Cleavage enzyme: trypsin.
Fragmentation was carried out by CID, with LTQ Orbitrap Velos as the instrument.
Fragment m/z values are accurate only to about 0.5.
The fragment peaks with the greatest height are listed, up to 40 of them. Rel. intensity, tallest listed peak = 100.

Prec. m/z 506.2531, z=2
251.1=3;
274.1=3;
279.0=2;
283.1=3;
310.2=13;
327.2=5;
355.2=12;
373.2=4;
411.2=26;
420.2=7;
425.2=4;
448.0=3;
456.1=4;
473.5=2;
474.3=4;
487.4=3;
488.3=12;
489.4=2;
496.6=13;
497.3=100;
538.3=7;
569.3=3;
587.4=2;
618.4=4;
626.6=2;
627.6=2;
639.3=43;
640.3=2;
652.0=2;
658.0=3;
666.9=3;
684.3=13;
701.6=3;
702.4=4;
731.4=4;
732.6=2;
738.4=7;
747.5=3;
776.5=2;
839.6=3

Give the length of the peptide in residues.
9 amino acid residues.

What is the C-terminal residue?
Lysine (K).

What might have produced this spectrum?
GDTVTIDYK
Conf.: high

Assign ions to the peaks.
{"b3": 274.1, "y2": 310.2, "b4-H2O": 355.2, "b4": 373.2, "y7-H2O++": 411.2, "y7++": 420.2, "y3": 425.2, "b5": 474.3, "precursor-H2O++": 497.3, "y4": 538.3, "b6-H2O": 569.3, "b6": 587.4, "y5": 639.3, "y5 isotope": 640.3, "b7-H2O": 684.3, "b7": 702.4, "y6": 738.4, "y7": 839.6}